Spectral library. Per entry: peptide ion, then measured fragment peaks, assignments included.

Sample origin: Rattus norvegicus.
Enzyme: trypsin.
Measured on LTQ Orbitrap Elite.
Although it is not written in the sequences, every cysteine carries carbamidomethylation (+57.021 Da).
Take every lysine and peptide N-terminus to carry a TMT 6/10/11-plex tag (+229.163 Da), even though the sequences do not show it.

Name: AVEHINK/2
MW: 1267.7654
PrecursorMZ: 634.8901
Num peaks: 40
110.072 77 Imm-H
158.137 74
159.134 52
176.160 100
188.160 58
230.170 999 whole tag
273.212 220 a(1)
301.207 559 b(1)
303.223 50
370.734 61 y(4)++
372.281 136 a(2)
376.276 283 y(1)
400.276 368 b(2)
429.089 134
444.267 88
444.299 90
444.480 86
445.631 274
445.800 86
490.319 630 y(2)
501.324 133 a(3)
529.318 676 b(3)
601.862 331
603.403 396 y(3)
626.382 117 p-NH3++
638.383 147 a(4)
666.378 530 b(4)
740.462 328 y(4)
779.464 217 b(5)
869.505 257 y(5)
872.504 63
893.506 126 b(6)
911.518 96
968.571 181 y(6)
1039.610 151
1093.623 83
1096.633 87
1110.649 324
1111.648 442
1113.654 504
Estimated probability: 99%

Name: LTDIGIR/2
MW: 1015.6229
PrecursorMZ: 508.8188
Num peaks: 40
110.071 67
116.070 67
120.081 47
143.118 106 internal IG-CO
156.113 44
158.092 215 y(1)-NH3
171.113 68 internal IG
175.119 675 y(1)
176.160 49
188.159 45
230.170 504 whole tag
271.176 116 y(2)-NH3
273.212 44
315.259 112 a(1)
328.198 101 y(3)-NH3
343.254 151 b(1)
345.197 174
345.225 51 y(3)
376.275 97
424.251 70
441.281 63 y(4)-NH3
444.301 69 b(2)
458.283 55
458.308 990 y(4)
460.280 64
480.263 54
486.806 45
487.344 67
558.325 44
559.329 999 b(3)
669.453 62
672.413 106 b(4)
674.382 115 y(6)
729.435 579 b(5)
787.468 76
814.525 45
856.513 46
858.505 293
859.502 338
861.512 378
Estimated probability: 98%